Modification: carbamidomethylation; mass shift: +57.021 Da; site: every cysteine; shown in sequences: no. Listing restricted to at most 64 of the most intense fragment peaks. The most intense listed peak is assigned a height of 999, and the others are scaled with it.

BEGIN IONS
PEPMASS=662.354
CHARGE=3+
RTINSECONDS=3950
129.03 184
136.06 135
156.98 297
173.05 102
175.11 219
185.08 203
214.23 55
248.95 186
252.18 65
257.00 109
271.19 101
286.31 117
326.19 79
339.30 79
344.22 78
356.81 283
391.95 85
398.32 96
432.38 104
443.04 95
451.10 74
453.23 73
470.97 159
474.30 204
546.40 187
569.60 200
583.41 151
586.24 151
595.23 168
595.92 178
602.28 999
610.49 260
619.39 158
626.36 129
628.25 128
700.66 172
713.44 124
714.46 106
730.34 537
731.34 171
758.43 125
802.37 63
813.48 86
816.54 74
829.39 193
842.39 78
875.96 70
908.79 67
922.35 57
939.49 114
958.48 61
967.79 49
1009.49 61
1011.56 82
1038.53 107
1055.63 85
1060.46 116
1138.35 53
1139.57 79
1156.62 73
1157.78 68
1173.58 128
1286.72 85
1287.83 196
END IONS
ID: SPIYTHLNETVQGASVIR - 99%
Elemental formula: C87H141N25O28 | Monoisotopic mass: 1984.0378 Da | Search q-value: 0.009 | From protein: ABC-type glutathione-S-conjugate transporter (abcc6a, E7F118) | Organism: Danio rerio | Observed mass: 1984.040 Da | Stretches of unproven order: S1-P2, I3-H6, N8-T10, G13-A14, S15-I17
Matched peaks: 136.06: immonium Y | 156.98: a2 or y1-H2O | 175.11: y1 | 185.08: b2 | 474.30: y4 | 602.28: y6 | 619.39: b11-H2O++ | 628.25: b11++ | 713.44: y7-NH3 | 730.34: y7 | 731.34: y7 iso1 | 829.39: y8 | 1139.57: b10-NH3 | 1156.62: b10 | 1157.78: b10 iso1 | 1173.58: y11 | 1286.72: y12

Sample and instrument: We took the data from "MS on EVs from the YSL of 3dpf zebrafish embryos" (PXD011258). The sample originates from Danio rerio. Embryos dissociated with collagenase I; exosomes isolated from supernatant by ultracentrifugation; GFP-trap enrichment; nanoLC C18 100 min gradient on Orbitrap Fusion, HCD with ion trap MS2. Digestion protease: trypsin. Data were collected with HCD fragmentation on LTQ Orbitrap. Fragment masses are of low resolution, good to about 0.5 m/z.